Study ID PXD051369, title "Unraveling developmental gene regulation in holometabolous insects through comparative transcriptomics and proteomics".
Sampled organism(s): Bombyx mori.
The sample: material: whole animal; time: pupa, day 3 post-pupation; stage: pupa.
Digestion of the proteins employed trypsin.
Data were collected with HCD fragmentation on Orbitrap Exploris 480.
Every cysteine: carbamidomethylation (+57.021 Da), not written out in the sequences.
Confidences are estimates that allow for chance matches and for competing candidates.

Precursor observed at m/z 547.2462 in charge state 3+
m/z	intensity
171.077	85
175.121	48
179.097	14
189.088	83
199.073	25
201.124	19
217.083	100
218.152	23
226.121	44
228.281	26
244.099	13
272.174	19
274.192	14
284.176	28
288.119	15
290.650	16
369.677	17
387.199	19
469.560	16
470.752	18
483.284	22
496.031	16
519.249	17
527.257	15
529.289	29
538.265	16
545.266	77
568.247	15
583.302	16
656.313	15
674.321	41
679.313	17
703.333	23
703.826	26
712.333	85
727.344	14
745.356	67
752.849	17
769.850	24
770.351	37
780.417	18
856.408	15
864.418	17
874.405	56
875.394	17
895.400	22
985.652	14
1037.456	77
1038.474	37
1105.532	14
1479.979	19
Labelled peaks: {"a2": 189.09, "b2-H2O": 199.07, "b2": 217.08, "y2": 284.18, "y5-H2O": 527.26, "y5": 545.27, "y6-H2O": 656.31, "y6": 674.32, "y13-H2O++": 703.33, "y13-NH3++": 703.83, "y13++": 712.33, "y7-H2O": 727.34, "y7": 745.36, "y14++": 769.85, "y14++ iso1": 770.35, "y8": 874.41, "b8": 895.40, "y9": 1037.46}
Shortlist: {"TDGSNKYEAESSSHK": "confident"}
Modified residues: none | Theoretical neutral mass: 1638.7122 Da | Bond coverage: 8 of 14 | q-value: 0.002 | Measured neutral mass: 1638.717 Da | Stretches of unproven order: G3-K6, H14-K15